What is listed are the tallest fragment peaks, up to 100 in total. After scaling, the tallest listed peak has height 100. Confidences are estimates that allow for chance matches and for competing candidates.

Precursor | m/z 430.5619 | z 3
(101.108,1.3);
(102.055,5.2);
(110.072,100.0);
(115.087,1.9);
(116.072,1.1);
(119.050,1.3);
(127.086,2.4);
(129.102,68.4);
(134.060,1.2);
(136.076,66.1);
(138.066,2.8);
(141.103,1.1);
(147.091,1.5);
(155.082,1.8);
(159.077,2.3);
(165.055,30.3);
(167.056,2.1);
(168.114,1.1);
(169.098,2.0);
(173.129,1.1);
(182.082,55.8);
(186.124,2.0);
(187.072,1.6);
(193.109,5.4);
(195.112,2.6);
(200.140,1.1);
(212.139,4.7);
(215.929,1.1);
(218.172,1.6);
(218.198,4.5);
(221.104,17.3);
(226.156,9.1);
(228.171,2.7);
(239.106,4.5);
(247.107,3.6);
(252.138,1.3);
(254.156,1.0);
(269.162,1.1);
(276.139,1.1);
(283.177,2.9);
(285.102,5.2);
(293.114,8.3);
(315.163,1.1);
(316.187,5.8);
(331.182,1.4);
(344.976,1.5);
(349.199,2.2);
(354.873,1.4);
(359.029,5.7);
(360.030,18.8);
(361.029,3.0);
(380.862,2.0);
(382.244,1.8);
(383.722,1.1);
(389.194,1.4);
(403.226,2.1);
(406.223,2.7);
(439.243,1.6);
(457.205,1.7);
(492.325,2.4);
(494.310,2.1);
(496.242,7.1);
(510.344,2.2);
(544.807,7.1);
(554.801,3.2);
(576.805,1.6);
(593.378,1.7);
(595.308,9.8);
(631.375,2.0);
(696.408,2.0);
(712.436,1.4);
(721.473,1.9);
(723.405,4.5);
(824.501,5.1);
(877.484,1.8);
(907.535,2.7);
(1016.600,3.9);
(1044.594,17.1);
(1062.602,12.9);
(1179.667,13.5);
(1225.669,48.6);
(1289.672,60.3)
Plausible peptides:
* HM[+15.9949]KGPKVKGEY (confident, 99%)
Elemental formula: C57H92N16O16S
Protein match: Neuroblast differentiation-associated protein AHNAK (AHNAK, Q09666)
Measured neutral mass: 1288.664 Da
Stretches of unproven order: G4-P5, K8-E10
Labelled peaks: 101.108 [imm(K)] | 102.055 [imm(E)] | 110.072 [imm(H)] | 136.076 [imm(Y)] | 182.082 [y1] | 221.104 [b2-CH4SO] | 283.177 [int(KGP)] | 285.102 [b2] | 293.114 [y2-H2O] | 349.199 [b3-CH4SO] | 382.244 [int(GPKV)] | 406.223 [b4-CH4SO] | 439.243 [y8++] | 496.242 [y4] | 510.344 [int(PKVKG)] | 544.807 [y10-CH4SO++] | 554.801 [b10++] | 576.805 [y10++] | 595.308 [y5] | 723.405 [y6] | 877.484 [y8] | 1044.594 [b10-CH4SO] | 1289.672 [parent]

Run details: Biological source: Homo sapiens. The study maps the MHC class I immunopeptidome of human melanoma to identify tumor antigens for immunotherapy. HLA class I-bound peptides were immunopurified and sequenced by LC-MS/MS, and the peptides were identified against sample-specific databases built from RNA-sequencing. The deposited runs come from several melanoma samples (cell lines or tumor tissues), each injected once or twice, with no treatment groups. The sample: extract: MHC class I immunoprecipitated peptides. No digest: the peptides were measured without adding a protease. The peptides were measured on orbitrap.